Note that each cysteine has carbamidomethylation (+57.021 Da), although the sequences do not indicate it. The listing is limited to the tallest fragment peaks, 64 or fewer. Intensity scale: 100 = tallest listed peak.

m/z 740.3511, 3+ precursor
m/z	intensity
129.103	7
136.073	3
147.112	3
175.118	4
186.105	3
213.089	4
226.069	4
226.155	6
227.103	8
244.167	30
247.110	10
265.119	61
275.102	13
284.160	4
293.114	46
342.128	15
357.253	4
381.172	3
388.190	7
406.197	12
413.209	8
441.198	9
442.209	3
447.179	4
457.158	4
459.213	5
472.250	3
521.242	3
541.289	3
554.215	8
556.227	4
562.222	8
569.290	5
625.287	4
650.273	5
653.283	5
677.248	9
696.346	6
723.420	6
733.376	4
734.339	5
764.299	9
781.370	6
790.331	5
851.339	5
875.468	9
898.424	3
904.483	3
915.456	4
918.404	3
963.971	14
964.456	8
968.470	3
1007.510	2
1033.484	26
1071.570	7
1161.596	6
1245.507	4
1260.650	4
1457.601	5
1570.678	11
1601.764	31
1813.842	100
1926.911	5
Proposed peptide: EYIPDPEDVKPEGYDDIPK - 99%
Share of listed intensity explained: 69%
Bond coverage: 9 of 18
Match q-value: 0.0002
Observed mass: 2218.031 Da
Fragment annotation: y16 (1813.842), a2 (265.119), b2 (293.114), y14 (1601.764), y2 (244.167), y9 (1033.484), internal DPE (342.128), y17 2+ (963.971), b2-H2O (275.102), b3 (406.197), internal PEDV (441.198), internal PE (227.103), b3-H2O (388.190), y1-H2O (129.103), y2-H2O (226.155), y10 (1161.596), prec-H2O 3+ (734.339), y17 (1926.911), y5-H2O (569.290), y11 (1260.650), internal DPED (457.158), y3 (357.253), internal PD (213.089), y16-H2O 2+ (898.424), y1 (147.112), y8-H2O (918.404)

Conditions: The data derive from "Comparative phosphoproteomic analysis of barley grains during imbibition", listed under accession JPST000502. Conditions of this sample: organism: Hordeum vulgare; strain: Golden Promise; material: embryo; extract: phosphopeptide enrichment (HAMMOC, titania). The protein sample was treated with trypsin for digestion. For these measurements the instrument was TripleTOF 5600.